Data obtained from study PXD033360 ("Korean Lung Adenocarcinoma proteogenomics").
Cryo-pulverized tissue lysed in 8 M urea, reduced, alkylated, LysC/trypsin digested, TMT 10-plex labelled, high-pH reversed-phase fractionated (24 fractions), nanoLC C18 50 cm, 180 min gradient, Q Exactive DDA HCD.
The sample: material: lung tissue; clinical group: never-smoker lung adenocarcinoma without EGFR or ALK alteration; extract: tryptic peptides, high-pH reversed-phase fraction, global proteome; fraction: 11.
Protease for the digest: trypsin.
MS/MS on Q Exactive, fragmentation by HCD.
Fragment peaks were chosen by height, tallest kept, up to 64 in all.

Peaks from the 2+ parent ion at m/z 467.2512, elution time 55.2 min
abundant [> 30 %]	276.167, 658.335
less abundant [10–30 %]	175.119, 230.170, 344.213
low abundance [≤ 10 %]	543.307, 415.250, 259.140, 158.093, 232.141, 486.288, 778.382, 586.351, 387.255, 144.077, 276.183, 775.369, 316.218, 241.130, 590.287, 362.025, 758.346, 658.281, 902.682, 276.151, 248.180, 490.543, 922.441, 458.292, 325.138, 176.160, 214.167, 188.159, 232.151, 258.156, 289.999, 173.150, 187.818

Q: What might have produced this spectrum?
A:
- (tmt)-NAAGDTR (99%)

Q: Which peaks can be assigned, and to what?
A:
ion	m/z
y1-NH3	158.09
y1	175.12
cleaved tag	230.17
y2-H2O	258.16
y2-NH3	259.14
y2	276.17
a1	316.22
b1	344.21
a2	387.26
b2	415.25
a3	458.29
b3	486.29
b4	543.31
y6	590.29
b5	658.34

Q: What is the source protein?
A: C-type lectin domain family 11 member A (CLEC11A, Q9Y240), residues 148 to 154.

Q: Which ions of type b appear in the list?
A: b1, b2, b3, b4 and b5.